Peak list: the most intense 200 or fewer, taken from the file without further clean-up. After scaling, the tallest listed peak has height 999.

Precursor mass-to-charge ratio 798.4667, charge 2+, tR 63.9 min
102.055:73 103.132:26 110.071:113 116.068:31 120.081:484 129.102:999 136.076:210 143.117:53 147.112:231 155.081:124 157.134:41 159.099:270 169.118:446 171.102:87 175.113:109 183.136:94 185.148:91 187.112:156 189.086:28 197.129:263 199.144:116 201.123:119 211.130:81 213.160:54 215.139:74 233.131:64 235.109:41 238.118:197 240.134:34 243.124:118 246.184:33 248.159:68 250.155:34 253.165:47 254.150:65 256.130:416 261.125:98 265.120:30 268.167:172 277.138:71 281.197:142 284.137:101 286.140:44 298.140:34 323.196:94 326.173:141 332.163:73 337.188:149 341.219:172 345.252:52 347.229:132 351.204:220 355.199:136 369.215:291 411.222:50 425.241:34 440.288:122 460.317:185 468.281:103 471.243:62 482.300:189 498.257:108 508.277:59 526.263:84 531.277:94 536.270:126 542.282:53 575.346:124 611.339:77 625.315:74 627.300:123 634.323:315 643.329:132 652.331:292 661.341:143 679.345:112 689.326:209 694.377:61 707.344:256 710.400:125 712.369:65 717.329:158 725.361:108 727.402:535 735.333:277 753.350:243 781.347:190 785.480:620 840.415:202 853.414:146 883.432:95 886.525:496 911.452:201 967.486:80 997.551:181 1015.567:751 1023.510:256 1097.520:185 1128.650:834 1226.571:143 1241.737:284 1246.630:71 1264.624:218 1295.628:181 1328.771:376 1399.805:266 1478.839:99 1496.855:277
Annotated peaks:
147.112 → y1 +K
347.229 → y3 +SL
460.317 → y4 +L
575.346 → y5 +D
785.480 → y7 +PI
886.525 → y8 +T
1015.567 → y9 +E
1128.650 → y10 +L
1241.737 → y11 +L
1328.771 → y12 +S
1399.805 → y13 +A
1496.855 → y14 +P
197.129 → b2 +VP
268.167 → b3 +A
355.199 → b4 +S
468.281 → b5 +L
710.400 → b7 +LE
129.102 → y1-H2O
997.551 → y9-H2O
1478.839 → y14-H2O
250.155 → b3-H2O
337.188 → b4-H2O
440.288 → a5
238.118 → int(PAS-H2O)
256.130 → int(PAS)
326.173 → int(PID)
369.215 → int(PASL)
482.300 → int(PASLL)
611.339 → int(PASLLE)
102.055 → Imm-E
Best match: VPASLLETPIDLSLK
ID confidence: 0.99
Modified residues: none
Chemical formula: C73H126N16O23
Theoretical neutral mass: 1594.9182 Da
Error: +0.4 ppm
Matched intensity: 45%
Cleavages seen: 12 of 14
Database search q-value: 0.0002
Order taken from the database: P9-I10, S13-L14

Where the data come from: The digestion used trypsin.